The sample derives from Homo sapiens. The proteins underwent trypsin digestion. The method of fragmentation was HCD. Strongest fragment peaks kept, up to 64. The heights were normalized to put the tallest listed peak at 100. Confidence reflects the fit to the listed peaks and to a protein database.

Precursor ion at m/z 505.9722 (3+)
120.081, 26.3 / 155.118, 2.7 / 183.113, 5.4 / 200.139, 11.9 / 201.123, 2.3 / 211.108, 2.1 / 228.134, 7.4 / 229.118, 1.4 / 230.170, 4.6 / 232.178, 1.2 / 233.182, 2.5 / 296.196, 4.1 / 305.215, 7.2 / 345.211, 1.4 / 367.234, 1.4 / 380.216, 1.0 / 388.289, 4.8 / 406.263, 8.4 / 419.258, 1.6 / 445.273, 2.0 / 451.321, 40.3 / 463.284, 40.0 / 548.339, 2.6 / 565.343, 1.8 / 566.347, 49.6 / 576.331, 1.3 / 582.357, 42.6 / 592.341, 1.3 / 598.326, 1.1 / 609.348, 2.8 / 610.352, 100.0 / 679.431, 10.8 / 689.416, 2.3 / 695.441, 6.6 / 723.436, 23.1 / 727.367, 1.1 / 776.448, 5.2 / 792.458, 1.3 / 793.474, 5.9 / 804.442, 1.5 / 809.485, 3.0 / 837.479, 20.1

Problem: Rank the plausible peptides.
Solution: [+304.2071]-TGFINLDK[+304.2071]
ID confidence: 0.99

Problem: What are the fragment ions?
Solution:
y1	451.321
y2	566.347
y3	679.431
y4	793.474
b1	406.263
b2	463.284
b3	610.352
b4	723.436
b5	837.479
y2-H2O	548.339
y4-NH3	776.448
b2-H2O	445.273
b3-H2O	592.341
a3	582.357
a4	695.441
a5	809.485
int(IN-CO)	200.139
int(LD-CO)	201.123
int(IN)	228.134
int(LD)	229.118
imm. F	120.081
whole tag	305.215

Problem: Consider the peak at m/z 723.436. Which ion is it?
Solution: m/z 723.436: b4, the first 4 residues (TGFI), charge 1+.

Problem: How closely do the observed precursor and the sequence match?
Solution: m/z (calc) = 505.9724; error = -0.4 ppm.

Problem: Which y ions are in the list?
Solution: y1, y2, y3 and y4.

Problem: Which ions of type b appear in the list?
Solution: b1, b2, b3, b4 and b5.